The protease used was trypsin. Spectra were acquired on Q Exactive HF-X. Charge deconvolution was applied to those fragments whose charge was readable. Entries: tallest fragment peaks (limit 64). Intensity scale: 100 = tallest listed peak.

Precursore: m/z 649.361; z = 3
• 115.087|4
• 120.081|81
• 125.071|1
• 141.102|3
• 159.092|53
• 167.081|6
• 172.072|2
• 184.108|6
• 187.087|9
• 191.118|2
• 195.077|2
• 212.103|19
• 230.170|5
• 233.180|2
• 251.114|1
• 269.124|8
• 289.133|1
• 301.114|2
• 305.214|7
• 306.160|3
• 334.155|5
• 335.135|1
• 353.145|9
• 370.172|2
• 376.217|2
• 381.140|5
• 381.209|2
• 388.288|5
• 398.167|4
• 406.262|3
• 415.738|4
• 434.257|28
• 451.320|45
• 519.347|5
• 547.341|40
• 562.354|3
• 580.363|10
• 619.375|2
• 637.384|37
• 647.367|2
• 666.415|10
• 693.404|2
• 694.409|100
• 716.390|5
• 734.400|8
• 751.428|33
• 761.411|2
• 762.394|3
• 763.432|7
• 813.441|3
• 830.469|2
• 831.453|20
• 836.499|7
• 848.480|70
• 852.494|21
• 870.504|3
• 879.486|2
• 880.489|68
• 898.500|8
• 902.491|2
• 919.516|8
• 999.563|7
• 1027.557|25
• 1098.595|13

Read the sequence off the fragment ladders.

For precursor m/z 649.361 and charge 3+: neutral mass 1945.061 Da.

Reading from the C-terminal end, the y series starts at water plus a proton (19.018):
y1 451.320: +432.302 = K(+304.21)
y2 580.363: +129.043 = E
y3 637.384: +57.021 = G
y4 751.428: +114.044 = N
y5 848.480: +97.052 = P
y6 919.516: +71.036 = A
Last y ion to MH+: 1026.55 = a gap, not read here

b ladder as read from the N-terminus, with a proton (1.007) as the base:
b1 434.257: +433.250 = E with the terminal +304.21
b2 547.341: +113.084 = L/I
b3 694.409: +147.068 = F
b4 880.489: +186.080 = W
b5 1027.557: +147.068 = F
b6 1098.595: +71.038 = A

Peptide: [TMTpro]-EIFWFAPNGEK[TMTpro] | calculated mass: 1945.059 Da. The masses do not tell L from I, so that choice is not read from the ladders.

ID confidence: 99%
Annotated peaks:
mz,ion
120.081,imm(F)
159.092,imm(W)
172.072,int(NG)
184.108,int(PN-CO)
212.103,int(PN)
269.124,int(PNG)
301.114,int(NGE)
305.214,cleaved tag
306.160,int(FW-CO)
334.155,int(FW)
376.217,y4 2+
398.167,int(PNGE)
406.262,a1
415.738,y5-H2O 2+
434.257,b1
451.320,y1
519.347,a2
547.341,b2
562.354,y2-H2O
580.363,y2
619.375,y3-H2O
637.384,y3
666.415,a3
694.409,b3
734.400,y4-NH3
751.428,y4
830.469,y5-H2O
831.453,y5-NH3
848.480,y5
852.494,a4
880.489,b4
902.491,y6-NH3
919.516,y6
999.563,a5
1027.557,b5
1098.595,b6